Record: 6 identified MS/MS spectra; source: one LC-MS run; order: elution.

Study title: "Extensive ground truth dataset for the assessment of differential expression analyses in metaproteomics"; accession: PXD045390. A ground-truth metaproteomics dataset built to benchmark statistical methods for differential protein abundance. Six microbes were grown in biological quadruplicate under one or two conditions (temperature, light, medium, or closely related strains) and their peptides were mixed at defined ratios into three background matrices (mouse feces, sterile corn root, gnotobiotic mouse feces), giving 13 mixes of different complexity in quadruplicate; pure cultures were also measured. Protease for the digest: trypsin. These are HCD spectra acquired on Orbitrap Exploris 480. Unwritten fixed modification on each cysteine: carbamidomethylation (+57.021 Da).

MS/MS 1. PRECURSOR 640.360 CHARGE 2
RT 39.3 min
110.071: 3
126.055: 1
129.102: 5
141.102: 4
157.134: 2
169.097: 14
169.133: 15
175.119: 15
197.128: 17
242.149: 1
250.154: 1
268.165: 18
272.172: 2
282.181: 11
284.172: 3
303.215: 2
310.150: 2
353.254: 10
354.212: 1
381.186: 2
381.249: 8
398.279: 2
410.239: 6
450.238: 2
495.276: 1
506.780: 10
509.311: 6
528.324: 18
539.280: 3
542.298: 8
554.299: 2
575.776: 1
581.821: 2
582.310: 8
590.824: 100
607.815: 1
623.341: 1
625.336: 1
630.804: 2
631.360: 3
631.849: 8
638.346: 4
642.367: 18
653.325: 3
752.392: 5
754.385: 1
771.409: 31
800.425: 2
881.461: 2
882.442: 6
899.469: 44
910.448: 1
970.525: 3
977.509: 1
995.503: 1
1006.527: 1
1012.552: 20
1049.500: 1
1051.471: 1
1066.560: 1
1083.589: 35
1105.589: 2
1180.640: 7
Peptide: VPALQENPQKR, 0.99
Calculated mass: 1278.7044 Da | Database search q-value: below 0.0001 | Measured neutral mass: 1278.705 Da
Assigned peaks: 141.10 -> PA-28 internal | 169.10 -> PA internal | 169.13 -> a2 | 175.12 -> y1 | 197.13 -> b2 | 242.15 -> LQ internal | 250.15 -> b3-18 | 268.17 -> b3 | 282.18 -> PAL internal | 303.22 -> y2 | 353.25 -> a4 | 354.21 -> PQK internal | 381.25 -> b4 | 410.24 -> PALQ internal | 450.24 -> y7^2+ | 506.78 -> y8^2+ | 509.31 -> b5 | 528.32 -> y4 | 539.28 -> PALQE internal | 542.30 -> y9^2+ | 581.82 -> y10-18^2+ | 582.31 -> y10-17^2+ | 590.82 -> y10^2+ | 625.34 -> y5-17 | 631.36 -> precursor-18^2+ | 631.85 -> precursor-17^2+ | 638.35 -> b6 | 642.37 -> y5 | 653.33 -> PALQEN internal | 752.39 -> b7 | 754.39 -> y6-17 | 771.41 -> y6 | 881.46 -> y7-18 | 882.44 -> y7-17 | 899.47 -> y7 | 977.51 -> b9 | 1012.55 -> y8 | 1066.56 -> y9-17 | 1083.59 -> y9 | 1105.59 -> b10 | 1180.64 -> y10
Probable second peptide in the scan: TAHAVIQTGEPR [z=2] - 272.17 -> y2 | 310.15 -> b3 | 381.19 -> b4 | 800.43 -> y7 | 970.53 -> y9

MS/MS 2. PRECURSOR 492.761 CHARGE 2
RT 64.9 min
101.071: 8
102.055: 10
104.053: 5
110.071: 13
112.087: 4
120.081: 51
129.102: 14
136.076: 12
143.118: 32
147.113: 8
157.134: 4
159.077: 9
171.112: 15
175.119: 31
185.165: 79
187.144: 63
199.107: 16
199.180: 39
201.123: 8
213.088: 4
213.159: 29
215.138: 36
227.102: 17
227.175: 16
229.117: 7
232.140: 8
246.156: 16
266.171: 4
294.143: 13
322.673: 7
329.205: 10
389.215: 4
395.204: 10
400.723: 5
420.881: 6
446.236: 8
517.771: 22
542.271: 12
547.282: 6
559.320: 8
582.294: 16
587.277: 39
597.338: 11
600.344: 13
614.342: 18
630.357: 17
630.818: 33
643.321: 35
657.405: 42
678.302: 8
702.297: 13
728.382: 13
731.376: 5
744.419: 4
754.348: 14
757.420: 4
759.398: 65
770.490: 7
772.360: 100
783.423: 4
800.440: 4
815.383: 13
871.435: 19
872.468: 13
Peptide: LVETFYGR, 0.99
Calculated mass: 983.5076 Da | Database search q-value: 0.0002 | Measured neutral mass: 983.507 Da
Assigned peaks: 102.06 -> immonium E | 112.09 -> immonium R-17 | 120.08 -> immonium F | 136.08 -> immonium Y | 175.12 -> y1 | 185.17 -> a2 | 213.16 -> b2 | 232.14 -> y2 | 395.20 -> y3 | 542.27 -> y4 | 643.32 -> y5 | 754.35 -> y6-18 | 772.36 -> y6 | 871.44 -> y7
Probable second peptide in the scan: IIEAIAEAR [z=2] - 227.18 -> b2 | 246.16 -> y2 | 446.24 -> y4 | 559.32 -> y5 | 630.36 -> y6 | 759.40 -> y7

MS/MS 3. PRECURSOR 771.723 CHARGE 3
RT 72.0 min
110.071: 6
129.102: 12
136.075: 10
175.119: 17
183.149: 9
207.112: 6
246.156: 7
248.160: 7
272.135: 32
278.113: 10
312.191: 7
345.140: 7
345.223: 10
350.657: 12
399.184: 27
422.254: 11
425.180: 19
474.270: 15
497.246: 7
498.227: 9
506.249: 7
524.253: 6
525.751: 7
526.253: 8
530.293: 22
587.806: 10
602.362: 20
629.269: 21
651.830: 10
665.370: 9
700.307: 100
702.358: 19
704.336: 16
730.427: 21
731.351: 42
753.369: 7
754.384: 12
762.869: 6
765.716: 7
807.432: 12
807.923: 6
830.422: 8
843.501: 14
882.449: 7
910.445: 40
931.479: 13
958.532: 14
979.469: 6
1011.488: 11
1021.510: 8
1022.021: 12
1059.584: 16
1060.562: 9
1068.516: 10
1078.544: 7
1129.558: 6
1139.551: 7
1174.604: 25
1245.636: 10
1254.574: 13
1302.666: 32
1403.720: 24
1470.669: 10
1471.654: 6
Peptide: RDPEMAPITGADTDLQKEVAR, 0.99
Calculated mass: 2312.1431 Da | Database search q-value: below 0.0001 | Measured neutral mass: 2312.147 Da
Assigned peaks: 175.12 -> y1 | 246.16 -> y2 | 272.14 -> b2 | 312.19 -> PIT internal | 345.14 -> TGAD internal | 345.22 -> y3 | 350.66 -> b6^2+ | 399.18 -> b7^2+ | 422.25 -> y7^2+ | 474.27 -> y4 | 497.25 -> b9-18^2+ | 498.23 -> b4 | 506.25 -> b9^2+ | 525.75 -> b10-18^2+ | 526.25 -> b10-17^2+ | 530.29 -> y9^2+ | 587.81 -> y10^2+ | 602.36 -> y5 | 629.27 -> b5 | 651.83 -> y12^2+ | 700.31 -> b6 | 702.36 -> y13^2+ | 730.43 -> y6 | 765.72 -> precursor-18^3+ | 807.43 -> y15^2+ | 843.50 -> y7 | 882.45 -> a8 | 910.45 -> b8 | 958.53 -> y8 | 1011.49 -> b9 | 1021.51 -> y19^2+ | 1059.58 -> y9 | 1068.52 -> b10 | 1139.55 -> b11 | 1174.60 -> y10 | 1245.64 -> y11 | 1254.57 -> b12 | 1302.67 -> y12 | 1403.72 -> y13 | 1470.67 -> b14

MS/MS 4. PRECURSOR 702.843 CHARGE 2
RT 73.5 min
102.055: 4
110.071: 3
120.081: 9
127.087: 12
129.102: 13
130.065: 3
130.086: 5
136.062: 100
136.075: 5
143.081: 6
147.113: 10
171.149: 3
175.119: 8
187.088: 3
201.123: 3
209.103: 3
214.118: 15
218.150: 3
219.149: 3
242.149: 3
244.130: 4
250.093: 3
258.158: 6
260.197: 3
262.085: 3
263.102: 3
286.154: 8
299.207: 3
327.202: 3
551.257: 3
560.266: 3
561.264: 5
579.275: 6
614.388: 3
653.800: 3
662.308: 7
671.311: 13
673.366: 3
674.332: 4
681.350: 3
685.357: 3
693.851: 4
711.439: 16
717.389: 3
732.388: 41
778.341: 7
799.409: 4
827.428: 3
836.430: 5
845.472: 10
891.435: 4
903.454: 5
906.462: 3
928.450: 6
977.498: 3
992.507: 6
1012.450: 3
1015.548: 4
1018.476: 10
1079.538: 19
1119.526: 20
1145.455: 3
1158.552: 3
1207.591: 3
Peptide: VWTDGEDTAALAR, 0.90
Calculated mass: 1403.6681 Da | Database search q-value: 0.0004 | Measured neutral mass: 1403.671 Da
Assigned peaks: 102.06 -> immonium E | 175.12 -> y1 | 258.16 -> a2 | 286.15 -> b2 | 551.26 -> y11-18^2+ | 560.27 -> y11^2+ | 717.39 -> y7 | 903.45 -> y9 | 1018.48 -> y10 | 1119.53 -> y11
Probable second peptide in the scan: AAALSM(ox)IPTSTGAAK [z=2] - 143.08 -> b2 | 147.11 -> y1 | 214.12 -> b3 | 218.15 -> y2 | 327.20 -> b4 | 732.39 -> y8 | 845.47 -> y9 | 992.51 -> y10 | 1079.54 -> y11

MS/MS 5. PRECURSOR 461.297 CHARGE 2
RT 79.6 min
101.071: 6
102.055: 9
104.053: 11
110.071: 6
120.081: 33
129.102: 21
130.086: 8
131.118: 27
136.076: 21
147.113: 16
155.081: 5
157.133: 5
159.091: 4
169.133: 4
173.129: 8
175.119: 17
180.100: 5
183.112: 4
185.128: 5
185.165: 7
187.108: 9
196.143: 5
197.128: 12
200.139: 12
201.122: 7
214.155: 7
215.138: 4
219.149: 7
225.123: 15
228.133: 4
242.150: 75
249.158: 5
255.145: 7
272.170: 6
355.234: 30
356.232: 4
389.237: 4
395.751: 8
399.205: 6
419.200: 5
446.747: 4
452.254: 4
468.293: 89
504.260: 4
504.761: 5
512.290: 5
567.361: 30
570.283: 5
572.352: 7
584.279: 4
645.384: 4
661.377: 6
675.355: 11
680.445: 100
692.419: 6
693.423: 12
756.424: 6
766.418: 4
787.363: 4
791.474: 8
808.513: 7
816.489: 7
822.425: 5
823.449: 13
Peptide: IQLVPVPR, 0.99
Calculated mass: 920.5807 Da | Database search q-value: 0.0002 | Measured neutral mass: 920.579 Da
Assigned peaks: 101.07 -> immonium Q | 169.13 -> VP-28 internal | 175.12 -> y1 | 197.13 -> VP internal | 214.16 -> a2 | 225.12 -> b2-17 | 242.15 -> b2 | 255.15 -> y2-17 | 272.17 -> y2 | 355.23 -> b3 | 468.29 -> y4 | 567.36 -> y5 | 680.45 -> y6 | 791.47 -> y7-17

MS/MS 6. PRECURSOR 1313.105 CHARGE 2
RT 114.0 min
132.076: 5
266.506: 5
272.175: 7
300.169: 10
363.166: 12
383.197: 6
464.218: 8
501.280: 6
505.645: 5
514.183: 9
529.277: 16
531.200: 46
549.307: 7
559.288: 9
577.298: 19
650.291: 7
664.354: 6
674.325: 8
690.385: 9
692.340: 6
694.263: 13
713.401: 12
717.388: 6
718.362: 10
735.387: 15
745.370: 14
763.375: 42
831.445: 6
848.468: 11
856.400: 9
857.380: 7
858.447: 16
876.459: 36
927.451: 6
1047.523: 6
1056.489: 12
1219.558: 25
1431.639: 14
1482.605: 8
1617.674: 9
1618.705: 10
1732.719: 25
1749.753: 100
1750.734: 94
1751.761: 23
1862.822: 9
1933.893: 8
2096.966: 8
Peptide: WLTGAYAIPVADDETKAEYPDGEN, 0.90
Calculated mass: 2624.1918 Da | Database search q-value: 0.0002 | Measured neutral mass: 2624.195 Da
Assigned peaks: 272.18 -> a2 | 300.17 -> b2 | 363.17 -> GAYA internal | 501.28 -> a5 | 514.18 -> y5-17 | 529.28 -> b5 | 531.20 -> y5 | 674.33 -> b6-18 | 692.34 -> b6 | 694.26 -> y6 | 745.37 -> b7-18 | 763.38 -> b7 | 848.47 -> a8 | 858.45 -> b8-18 | 876.46 -> b8 | 1482.61 -> y13 | 1732.72 -> y16-17 | 1749.75 -> y16 | 1862.82 -> y17 | 1933.89 -> y18 | 2096.97 -> y19